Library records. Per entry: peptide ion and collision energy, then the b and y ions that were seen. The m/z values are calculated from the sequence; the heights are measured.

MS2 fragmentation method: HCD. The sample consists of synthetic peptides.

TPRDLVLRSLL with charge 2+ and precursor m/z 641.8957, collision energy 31
1) 928.583 / 100.0 "y8"
2) 813.556 / 100.0 "y7"
3) 795.472 / 28.6 "b7"
4) 700.472 / 71.4 "y6"
5) 682.388 / 42.8 "b6"
6) 601.403 / 28.6 "y5"
7) 591.372 / 71.4 "y10(2+)"
8) 576.348 / 42.8 "b10(2+)"
9) 542.846 / 71.4 "y9(2+)"
10) 519.806 / 42.8 "b9(2+)"
11) 488.319 / 14.3 "y4"
12) 476.290 / 85.7 "b8(2+)"
13) 470.236 / 42.8 "b4"
14) 355.209 / 14.3 "b3"
15) 245.186 / 14.3 "y2"
16) 132.102 / 28.6 "y1"

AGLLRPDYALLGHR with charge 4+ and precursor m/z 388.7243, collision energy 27
1) 957.515 / 6.0 "b9"
2) 886.478 / 37.0 "b8"
3) 829.468 / 25.0 "y7"
4) 723.415 / 3.0 "b7"
5) 666.405 / 8.0 "y6"
6) 655.870 / 21.0 "y11(2+)"
7) 599.328 / 4.0 "y10(2+)"
8) 595.367 / 42.0 "y5"
9) 521.277 / 2.0 "y9(2+)"
10) 511.335 / 1.0 "b5"
11) 494.284 / 5.0 "y13(3+)"
12) 482.283 / 92.0 "y4"
13) 479.261 / 3.0 "b9(2+)"
14) 475.277 / 2.0 "y12(3+)"
15) 443.743 / 14.0 "b8(2+)"
16) 437.582 / 6.0 "y11(3+)"
17) 415.238 / 6.0 "y7(2+)"
18) 399.888 / 2.0 "y10(3+)"
19) 369.199 / 100.0 "y3"
20) 333.706 / 3.0 "y6(2+)"
21) 312.178 / 8.0 "y2"
22) 298.187 / 9.0 "y5(2+)"
23) 242.150 / 7.0 "b3"
24) 241.645 / 15.0 "y4(2+)"
25) 185.103 / 5.0 "y3(2+)"
26) 175.119 / 15.0 "y1"
27) 156.593 / 3.0 "y2(2+)"
28) 129.066 / 9.0 "b2"

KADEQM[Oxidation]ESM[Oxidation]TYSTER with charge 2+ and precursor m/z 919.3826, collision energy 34
1) 1709.663 / 6.2 "y14"
2) 1638.626 / 11.2 "y13"
3) 1394.556 / 11.2 "y11"
4) 1119.462 / 55.0 "y9"
5) 990.420 / 51.2 "y8"
6) 903.388 / 20.0 "y7"
7) 848.345 / 20.0 "b7"
8) 756.352 / 77.5 "y6"
9) 719.303 / 8.8 "b6"
10) 655.305 / 100.0 "y5"
11) 572.267 / 31.3 "b5"
12) 492.241 / 81.3 "y4"
13) 444.209 / 30.0 "b4"
14) 405.209 / 35.0 "y3"
15) 315.166 / 80.0 "b3"
16) 304.162 / 16.2 "y2"
17) 200.139 / 30.0 "b2"
18) 175.119 / 81.3 "y1"

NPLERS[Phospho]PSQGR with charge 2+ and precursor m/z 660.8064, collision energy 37
1) 610.331 / 12.0 "b5"
2) 544.284 / 100.0 "y5"
3) 454.230 / 5.0 "b4"
4) 434.195 / 3.0 "y7(2+)"
5) 360.199 / 10.0 "y3"
6) 325.187 / 12.0 "b3"
7) 232.140 / 14.0 "y2"
8) 212.103 / 10.0 "b2"
9) 175.119 / 32.0 "y1"

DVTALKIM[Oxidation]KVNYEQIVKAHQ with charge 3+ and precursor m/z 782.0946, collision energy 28
1) 1229.627 / 18.2 "y10"
2) 1115.584 / 18.2 "y9"
3) 1099.604 / 18.2 "b19(2+)"
4) 1065.591 / 27.3 "y18(2+)"
5) 1031.074 / 9.1 "b18(2+)"
6) 1015.067 / 18.2 "y17(2+)"
7) 979.548 / 27.3 "y16(2+)"
8) 952.521 / 36.4 "y8"
9) 923.006 / 63.6 "y15(2+)"
10) 888.486 / 9.1 "b8"
11) 858.959 / 54.5 "y14(2+)"
12) 825.432 / 18.2 "b14(2+)"
13) 823.478 / 36.4 "y7"
14) 802.417 / 27.3 "y13(2+)"
15) 741.451 / 18.2 "b7"
16) 728.899 / 18.2 "y12(2+)"
17) 695.420 / 45.5 "y6"
18) 582.336 / 63.6 "y5"
19) 558.328 / 27.3 "b10(2+)"
20) 500.271 / 36.4 "b5"
21) 483.267 / 45.5 "y4"
22) 387.187 / 63.6 "b4"
23) 355.172 / 36.4 "y3"
24) 316.150 / 36.4 "b3"
25) 284.135 / 72.7 "y2"
26) 215.103 / 63.6 "b2"
27) 147.076 / 100.0 "y1"

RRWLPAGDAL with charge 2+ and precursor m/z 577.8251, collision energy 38
1) 952.511 / 2.0 "b8"
2) 837.484 / 2.0 "b7"
3) 656.361 / 1.0 "y7"
4) 612.373 / 3.0 "b4"
5) 543.277 / 9.0 "y6"
6) 512.278 / 4.0 "b9(2+)"
7) 499.289 / 1.0 "b3"
8) 476.759 / 100.0 "b8(2+)"
9) 419.246 / 4.0 "b7(2+)"
10) 390.735 / 2.0 "b6(2+)"
11) 355.216 / 4.0 "b5(2+)"
12) 313.210 / 3.0 "b2"
13) 203.139 / 7.0 "y2"
14) 132.102 / 10.0 "y1"

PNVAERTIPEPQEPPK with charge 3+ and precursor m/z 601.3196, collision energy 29
1) 1107.579 / 12.5 "b10"
2) 921.468 / 67.5 "y8"
3) 881.484 / 37.5 "b8"
4) 852.949 / 92.5 "y15(2+)"
5) 824.415 / 7.5 "y7"
6) 795.928 / 77.5 "y14(2+)"
7) 768.400 / 17.5 "b7"
8) 746.394 / 70.0 "y13(2+)"
9) 731.370 / 7.5 "b13(2+)"
10) 710.875 / 15.0 "y12(2+)"
11) 695.372 / 67.5 "y6"
12) 667.352 / 5.0 "b6"
13) 666.849 / 7.5 "b12(2+)"
14) 646.354 / 5.0 "y11(2+)"
15) 598.320 / 2.5 "y5"
16) 554.293 / 15.0 "b10(2+)"
17) 489.772 / 5.0 "b9(2+)"
18) 470.261 / 5.0 "y4"
19) 461.237 / 32.5 "y8(2+)"
20) 441.246 / 32.5 "b8(2+)"
21) 384.704 / 30.0 "b7(2+)"
22) 348.190 / 20.0 "y6(2+)"
23) 341.218 / 100.0 "y3"
24) 334.180 / 5.0 "b6(2+)"
25) 311.171 / 20.0 "b3"
26) 244.166 / 17.5 "y2"
27) 212.103 / 65.0 "b2"
28) 147.113 / 10.0 "y1"

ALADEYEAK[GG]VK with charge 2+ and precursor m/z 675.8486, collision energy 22
1) 1204.584 / 11.0 "b10"
2) 1166.569 / 78.0 "y9"
3) 1105.516 / 15.0 "b9"
4) 1095.532 / 64.0 "y8"
5) 980.505 / 22.0 "y7"
6) 863.378 / 11.0 "b8"
7) 851.462 / 68.0 "y6"
8) 792.341 / 12.0 "b7"
9) 688.399 / 53.0 "y5"
10) 663.298 / 9.0 "b6"
11) 640.330 / 29.0 "y10(2+)"
12) 583.788 / 100.0 "y9(2+)"
13) 559.356 / 29.0 "y4"
14) 548.269 / 21.0 "y8(2+)"
15) 500.235 / 19.0 "b5"
16) 488.319 / 10.0 "y3"
17) 371.193 / 21.0 "b4"
18) 256.166 / 25.0 "b3"
19) 246.181 / 14.0 "y2"
20) 185.128 / 57.0 "b2"
21) 147.113 / 25.0 "y1"

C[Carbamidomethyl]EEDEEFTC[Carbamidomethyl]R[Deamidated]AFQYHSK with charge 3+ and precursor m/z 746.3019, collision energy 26
1) 1197.547 / 9.0 "y9"
2) 1037.516 / 12.0 "y8"
3) 974.413 / 76.0 "y15(2+)"
4) 939.304 / 12.0 "b7"
5) 909.891 / 57.0 "y14(2+)"
6) 880.431 / 96.0 "y7"
7) 852.378 / 24.0 "y13(2+)"
8) 809.394 / 71.0 "y6"
9) 792.235 / 39.0 "b6"
10) 787.856 / 33.0 "y12(2+)"
11) 723.335 / 37.0 "y11(2+)"
12) 663.193 / 12.0 "b5"
13) 662.326 / 39.0 "y5"
14) 649.801 / 11.0 "y10(2+)"
15) 534.267 / 38.0 "y4"
16) 534.150 / 14.0 "b4"
17) 440.719 / 27.0 "y7(2+)"
18) 419.123 / 36.0 "b3"
19) 405.201 / 13.0 "y6(2+)"
20) 371.204 / 22.0 "y3"
21) 290.081 / 100.0 "b2"
22) 234.145 / 35.0 "y2"
23) 147.113 / 10.0 "y1"